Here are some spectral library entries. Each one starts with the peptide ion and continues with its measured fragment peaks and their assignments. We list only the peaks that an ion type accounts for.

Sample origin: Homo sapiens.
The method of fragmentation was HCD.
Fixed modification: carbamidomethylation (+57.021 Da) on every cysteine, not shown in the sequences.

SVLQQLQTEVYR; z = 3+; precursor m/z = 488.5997
159.113,100 [a2] 175.119,26 [y1] 187.107,41 [b2] 242.149,42 [LQ internal]
257.124,11 [QQ internal] 300.191,10 [b3] 321.155,11 [y2-NH3] 338.181,20 [y2]
370.207,24 [LQQ internal] 428.251,11 [b4] 437.250,41 [y3] 556.307,18 [b5]
566.291,35 [y4] 667.339,83 [y5] 777.390,17 [y6-H2O] 778.377,25 [y6-NH3]
795.397,30 [y6] 890.472,10 [y7-H2O] 908.481,10 [y7] 1018.530,10 [y8-H2O]
1036.543,14 [y8]
Match confidence: confident